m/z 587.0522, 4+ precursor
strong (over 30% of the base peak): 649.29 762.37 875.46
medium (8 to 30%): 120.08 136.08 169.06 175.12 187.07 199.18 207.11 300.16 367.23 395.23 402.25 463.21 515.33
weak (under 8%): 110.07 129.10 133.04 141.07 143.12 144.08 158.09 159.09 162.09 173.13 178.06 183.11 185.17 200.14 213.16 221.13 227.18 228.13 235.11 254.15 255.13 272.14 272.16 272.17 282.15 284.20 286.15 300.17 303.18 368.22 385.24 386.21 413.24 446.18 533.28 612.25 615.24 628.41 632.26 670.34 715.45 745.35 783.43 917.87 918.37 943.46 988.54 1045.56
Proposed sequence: SFVLNLGKDSNNLC[+57.0215]LHFNPR (90%)
Modified residues: carbamidomethylation on C14 | Elemental formula: C103H161N31O30S | Calculated monoisotopic mass: 2344.1746 Da | Error: +2.2 ppm | Share of listed intensity explained: 15% | Bond coverage: 8 of 19 | Protein's organism: Mus musculus | Precursor neutral mass: 2344.180 Da
Interpreted peaks:
m/z 207.11: a2+
m/z 120.08: F immonium
m/z 175.12: y1+
m/z 670.34: y5+
m/z 533.28: y4+
m/z 235.11: b2+
m/z 943.46: y7+
m/z 783.43: y6+
m/z 272.17: y2+
m/z 110.07: H immonium
m/z 386.21: y3+
m/z 158.09: y1-NH3+
m/z 133.04: C(cam) immonium

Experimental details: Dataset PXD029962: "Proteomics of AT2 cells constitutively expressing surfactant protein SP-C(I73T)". This sample is of Mus musculus origin. Recorded for this sample: strain: C57BL/6J; material: isolated lung alveolar type 2 cells; genotype: wild type (WT/CreERT). The protease used was trypsin. Recorded with HCD fragmentation (instrument: Q Exactive HF).